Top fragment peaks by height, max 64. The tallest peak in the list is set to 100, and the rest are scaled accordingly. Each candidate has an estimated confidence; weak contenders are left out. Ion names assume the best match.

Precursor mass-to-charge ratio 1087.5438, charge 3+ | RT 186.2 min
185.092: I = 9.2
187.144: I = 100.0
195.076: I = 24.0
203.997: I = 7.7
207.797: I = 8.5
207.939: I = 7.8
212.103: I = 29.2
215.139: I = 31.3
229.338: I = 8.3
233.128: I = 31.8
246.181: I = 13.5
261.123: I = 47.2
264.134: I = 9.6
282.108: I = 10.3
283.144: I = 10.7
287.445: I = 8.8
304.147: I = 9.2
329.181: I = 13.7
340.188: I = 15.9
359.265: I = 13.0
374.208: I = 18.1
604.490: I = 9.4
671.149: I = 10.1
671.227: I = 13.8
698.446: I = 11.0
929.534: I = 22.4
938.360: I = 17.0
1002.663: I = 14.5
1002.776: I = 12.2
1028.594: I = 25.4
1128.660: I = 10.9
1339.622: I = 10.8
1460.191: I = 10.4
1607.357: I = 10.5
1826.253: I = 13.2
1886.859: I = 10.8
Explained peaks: 246.181 is y2 +VK, 359.265 is y3 +L, 698.446 is y6 +PEL, 929.534 is y9 +GSS, 1028.594 is y10 +V, 215.139 is b2 +TI, 329.181 is b3 +N, 187.144 is a2, 340.188 is int(PEL), 374.208 is int(PYL)
Leading candidate: TINPSPYLYFFDFEDFHVVGSSPELLVK (0.90)
PTMs: none
Calculated monoisotopic mass: 3259.6118 Da
Precursor error: -0.7 ppm
Bonds covered: 7 of 27
Source protein: Anthranilate synthase component 1 (trpE, Q8KCH3)
Organism: Chlorobaculum tepidum
Neutral mass: 3259.610 Da
Stretches of unproven order: T1-I2, P4-V18, G20-S22, P23-L25, V27-K28

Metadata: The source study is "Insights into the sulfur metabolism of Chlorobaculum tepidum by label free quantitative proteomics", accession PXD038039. Sample: Chlorobaculum tepidum TLS. Sample conditions: material: whole cell lysate; time: 20 hours post incubation. Enzyme: trypsin. Fragmentation mode: HCD.